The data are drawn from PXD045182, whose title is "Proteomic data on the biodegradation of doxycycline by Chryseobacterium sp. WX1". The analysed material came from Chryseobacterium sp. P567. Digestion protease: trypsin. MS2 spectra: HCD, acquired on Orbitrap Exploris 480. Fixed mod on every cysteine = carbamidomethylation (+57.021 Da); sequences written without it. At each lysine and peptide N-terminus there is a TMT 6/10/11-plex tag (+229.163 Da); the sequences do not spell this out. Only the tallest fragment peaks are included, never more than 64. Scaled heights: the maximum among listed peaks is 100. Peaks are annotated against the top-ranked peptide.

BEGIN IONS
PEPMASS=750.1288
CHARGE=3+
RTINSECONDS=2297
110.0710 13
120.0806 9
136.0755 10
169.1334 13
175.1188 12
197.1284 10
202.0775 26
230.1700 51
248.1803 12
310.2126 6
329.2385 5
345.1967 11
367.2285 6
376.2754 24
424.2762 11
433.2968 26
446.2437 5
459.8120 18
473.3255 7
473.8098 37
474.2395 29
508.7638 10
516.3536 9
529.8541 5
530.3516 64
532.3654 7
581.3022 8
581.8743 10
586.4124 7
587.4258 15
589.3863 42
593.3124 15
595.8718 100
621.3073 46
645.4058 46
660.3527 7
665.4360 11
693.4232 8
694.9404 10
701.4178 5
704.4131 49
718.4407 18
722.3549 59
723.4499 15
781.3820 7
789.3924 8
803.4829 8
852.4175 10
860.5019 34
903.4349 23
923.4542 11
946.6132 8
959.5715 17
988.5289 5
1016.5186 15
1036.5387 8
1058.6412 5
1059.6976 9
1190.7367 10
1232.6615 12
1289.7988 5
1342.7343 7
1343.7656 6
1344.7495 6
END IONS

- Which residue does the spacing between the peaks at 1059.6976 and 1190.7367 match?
  A gap of 131.0391 fits methionine (M), residue mass 131.0405.

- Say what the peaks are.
  y1 +K (376.2754); y2 +G (433.2968); y3 +V (532.3654); y4 +G (589.3863); y5 +N(+0.98) (704.4131); y6 +V (803.4829); y7 +G (860.5019); y8 +V (959.5715); y9 +V (1058.6412); y12^2+ +VIM (701.4178); b1 +K (587.4258); b3^2+ +PY (424.2762); b4 +V (946.6132); b4^2+ (473.8098); b5 +I (1059.6976); b5^2+ (530.3516); b6 +M (1190.7367); b6^2+ (595.8718); b7 +V (1289.7988); b7^2+ (645.4058); b8^2+ +V (694.9404); b9^2+ +G (723.4499); immonium Y (136.0755); tag ion (230.1700)

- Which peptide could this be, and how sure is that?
  KPYVIMVVGVN(+0.98)GVGK
Confidence: 99%

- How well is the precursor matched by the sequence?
  Error in ppm: +0.6 (calculated m/z 750.1284).

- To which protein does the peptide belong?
  Signal recognition particle receptor FtsY (ftsY, A0A1Z3W4E4, Chryseobacterium indologenes), residues 113 to 127; it is shared, with other genes numbering 1.

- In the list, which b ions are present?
  b1, b3, b4, b5, b6, b7, b8 and b9.